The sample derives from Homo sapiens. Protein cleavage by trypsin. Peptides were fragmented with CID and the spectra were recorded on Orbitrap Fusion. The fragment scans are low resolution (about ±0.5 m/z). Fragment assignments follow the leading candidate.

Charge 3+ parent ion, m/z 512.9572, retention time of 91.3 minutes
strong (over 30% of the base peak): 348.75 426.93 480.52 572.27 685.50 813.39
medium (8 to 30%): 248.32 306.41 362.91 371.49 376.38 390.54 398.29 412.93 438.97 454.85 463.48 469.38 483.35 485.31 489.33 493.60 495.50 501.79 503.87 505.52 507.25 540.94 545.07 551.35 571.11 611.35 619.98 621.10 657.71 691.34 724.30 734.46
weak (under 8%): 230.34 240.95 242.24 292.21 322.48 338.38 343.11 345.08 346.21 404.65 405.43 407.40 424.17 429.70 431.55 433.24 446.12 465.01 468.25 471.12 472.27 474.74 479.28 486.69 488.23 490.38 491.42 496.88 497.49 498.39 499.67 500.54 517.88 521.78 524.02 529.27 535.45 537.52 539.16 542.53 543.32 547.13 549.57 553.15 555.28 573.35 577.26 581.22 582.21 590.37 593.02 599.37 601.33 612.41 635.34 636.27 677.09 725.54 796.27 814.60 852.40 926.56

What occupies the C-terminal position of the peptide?
R (arginine).

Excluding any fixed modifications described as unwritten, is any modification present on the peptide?
Yes, namely a TMT 6/10/11-plex tag on the N-terminus.

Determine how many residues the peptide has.
A total of 10 residues.

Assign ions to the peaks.
485.31 y3 +YFR; 572.27 y4 +S; 685.50 y5 +I; 813.39 y6 +Q; 926.56 y7 +L; 480.52 b2 +(+229.16)-LH; 611.35 b3 +M; 306.41 b3^2; 724.30 b4 +L; 362.91 b4^2; 852.40 b5 +Q; 426.93 b5^2; 483.35 b6^2 +I; 507.25 precursor-H2O^3; 573.35 y4+i; 612.41 b3+i

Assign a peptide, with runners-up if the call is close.
(+229.16)-LHMLQISYFR (confidence 99%)

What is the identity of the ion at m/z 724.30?
The signal at m/z 724.30 is annotated b4: the first 4 residues (LHML), charge 1+.

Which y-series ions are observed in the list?
y3, y4, y5, y6 and y7.